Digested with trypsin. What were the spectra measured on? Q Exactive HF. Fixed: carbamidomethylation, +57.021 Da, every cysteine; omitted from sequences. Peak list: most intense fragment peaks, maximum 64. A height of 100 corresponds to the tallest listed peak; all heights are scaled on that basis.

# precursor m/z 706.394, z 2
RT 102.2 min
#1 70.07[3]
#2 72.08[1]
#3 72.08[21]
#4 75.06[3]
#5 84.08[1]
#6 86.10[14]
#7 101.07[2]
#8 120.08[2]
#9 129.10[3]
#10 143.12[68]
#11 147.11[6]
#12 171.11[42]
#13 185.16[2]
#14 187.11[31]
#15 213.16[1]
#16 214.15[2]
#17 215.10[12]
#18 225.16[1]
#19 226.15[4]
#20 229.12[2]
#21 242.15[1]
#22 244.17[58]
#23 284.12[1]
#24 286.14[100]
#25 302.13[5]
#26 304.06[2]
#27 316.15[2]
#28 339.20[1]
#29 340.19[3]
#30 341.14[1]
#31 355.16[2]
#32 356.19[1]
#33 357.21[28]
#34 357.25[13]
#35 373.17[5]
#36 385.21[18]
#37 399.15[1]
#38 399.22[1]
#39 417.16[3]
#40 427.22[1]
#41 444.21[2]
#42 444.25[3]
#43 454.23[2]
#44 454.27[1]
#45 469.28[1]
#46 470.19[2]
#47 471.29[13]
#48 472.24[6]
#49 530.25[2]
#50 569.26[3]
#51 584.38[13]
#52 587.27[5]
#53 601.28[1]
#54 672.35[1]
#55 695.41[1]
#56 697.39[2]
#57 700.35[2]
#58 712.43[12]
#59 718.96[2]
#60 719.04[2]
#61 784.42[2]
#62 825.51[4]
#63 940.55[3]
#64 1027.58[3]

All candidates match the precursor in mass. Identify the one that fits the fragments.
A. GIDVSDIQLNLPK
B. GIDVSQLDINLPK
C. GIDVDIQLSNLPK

Answer: A (GIDVSDIQLNLPK).

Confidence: near certain, 99%
Matched peaks: 70.07 -> imm(P), 72.08 -> imm(V), 84.08 -> imm(K-NH3), 86.10 -> imm(L/I), 101.07 -> imm(Q), 129.10 -> y1-H2O, 143.12 -> a2, 147.11 -> y1, 171.11 -> b2, 187.11 -> int VS, 214.15 -> int IQ-CO, 215.10 -> int DV, 226.15 -> y2-H2O, 229.12 -> int ID, 242.15 -> int IQ, 244.17 -> y2, 284.12 -> int DVS-H2O, 286.14 -> b3, 302.13 -> int DVS, 316.15 -> int SDI, 356.19 -> int QLN, 357.21 -> a4, 357.25 -> y3, 385.21 -> b4, 417.16 -> int DVSD, 444.21 -> int SDIQ, 444.25 -> a5, 454.23 -> b5-H2O, 454.27 -> y4-NH3, 469.28 -> int IQLN, 471.29 -> y4, 472.24 -> b5, 569.26 -> b6-H2O, 584.38 -> y5, 587.27 -> b6, 672.35 -> a7, 695.41 -> y6-NH3, 697.39 -> prec-H2O 2+, 700.35 -> b7, 712.43 -> y6, 825.51 -> y7, 940.55 -> y8, 1027.58 -> y9